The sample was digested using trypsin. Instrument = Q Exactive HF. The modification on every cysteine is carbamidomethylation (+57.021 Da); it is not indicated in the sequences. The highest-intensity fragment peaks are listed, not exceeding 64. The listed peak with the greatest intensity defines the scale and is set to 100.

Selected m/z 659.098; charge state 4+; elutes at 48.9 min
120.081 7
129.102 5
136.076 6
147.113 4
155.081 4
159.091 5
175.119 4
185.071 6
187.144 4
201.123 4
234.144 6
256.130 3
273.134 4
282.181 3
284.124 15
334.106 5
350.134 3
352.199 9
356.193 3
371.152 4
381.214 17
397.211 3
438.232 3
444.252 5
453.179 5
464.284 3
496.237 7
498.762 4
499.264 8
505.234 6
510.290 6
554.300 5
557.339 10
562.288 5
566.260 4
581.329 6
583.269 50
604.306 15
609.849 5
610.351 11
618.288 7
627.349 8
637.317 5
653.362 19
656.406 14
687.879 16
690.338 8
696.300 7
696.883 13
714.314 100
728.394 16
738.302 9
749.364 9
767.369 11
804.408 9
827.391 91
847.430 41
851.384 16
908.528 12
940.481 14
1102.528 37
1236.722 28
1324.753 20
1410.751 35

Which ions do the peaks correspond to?
y1 +K 147.113
y2 +S 234.144
y3 +F 381.214
y4 +D 496.237
y5 +S 583.269
y6 +M 714.314
y7 +L 827.391
y8 +I 940.481
b3 +TLH 352.199
b4 +F 499.264
b5 +K 627.349
b8 +PLA 908.528
b11 +QSL 1236.722
b13 +SS 1410.751
y1-H2O 129.102
y6-H2O 696.300
y13-H2O²⁺ 690.338
b9-NH3²⁺ 510.290
b11-H2O²⁺ 609.849
b11-NH3²⁺ 610.351
b12-H2O²⁺ 653.362
b13-H2O²⁺ 696.883
a2 187.144
int(PG) 155.081
int(SL) 201.123
int(PLA) 282.181
int(PGE) 284.124
int(MSD) 334.106
int(SDF) 350.134
int(SPGE) 371.152
Imm-F 120.081

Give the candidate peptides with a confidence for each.
TLHFKPLAQSLSSPGEILMSDFSK [almost certain, 99%]